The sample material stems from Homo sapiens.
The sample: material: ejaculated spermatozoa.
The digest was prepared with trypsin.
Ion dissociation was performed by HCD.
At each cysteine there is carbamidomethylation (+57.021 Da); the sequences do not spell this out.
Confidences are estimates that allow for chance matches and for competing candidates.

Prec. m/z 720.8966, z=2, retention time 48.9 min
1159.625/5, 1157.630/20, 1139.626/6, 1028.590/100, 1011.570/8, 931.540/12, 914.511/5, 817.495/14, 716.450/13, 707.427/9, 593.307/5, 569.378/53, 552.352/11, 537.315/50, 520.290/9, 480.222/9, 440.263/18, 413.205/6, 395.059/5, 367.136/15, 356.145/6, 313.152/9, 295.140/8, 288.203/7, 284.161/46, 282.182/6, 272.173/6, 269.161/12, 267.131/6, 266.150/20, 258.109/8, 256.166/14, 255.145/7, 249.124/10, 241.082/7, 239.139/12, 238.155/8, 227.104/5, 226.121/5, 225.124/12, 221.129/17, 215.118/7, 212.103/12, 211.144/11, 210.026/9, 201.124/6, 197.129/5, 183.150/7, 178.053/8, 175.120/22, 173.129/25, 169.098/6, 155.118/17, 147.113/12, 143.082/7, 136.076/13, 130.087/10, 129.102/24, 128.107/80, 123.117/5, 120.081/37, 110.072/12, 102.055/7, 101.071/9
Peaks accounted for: {"y1": 175.120, "y2": 288.203, "y5": 569.378, "y6": 716.450, "y7": 817.495, "y8": 931.540, "y9": 1028.590, "y10": 1157.630, "b2": 284.161, "b3": 413.205, "y5-NH3": 552.352, "y8-NH3": 914.511, "y9-NH3": 1011.570, "y10-H2O": 1139.626, "b2-H2O": 266.150, "b2-NH3": 267.131, "a1": 128.107, "a2": 256.166, "int(PA)": 169.098, "int(PN)": 212.103, "int(TF-CO)": 221.129, "int(EP)": 227.104, "int(TF)": 249.124, "int(QE)": 258.109, "int(PAI)": 282.182, "int(PNT-H2O)": 295.140, "int(PNT)": 313.152, "imm. Q": 101.071, "imm. E": 102.055, "imm. F": 120.081}
Candidate: (+42.01)-IQEPNTFPAILR
Posterior probability: 99%
Mods: acetylation on the N-terminus
Formula: C66H105N17O19
Mass error: +1.0 ppm
Intensity explained: 60%
Source protein: N-acetylglucosamine-6-sulfatase (GNS, P15586)
Position in protein: 126-137
Measured neutral mass: 1439.779 Da
Residues whose order the peaks leave open: I1-Q2, P8-I10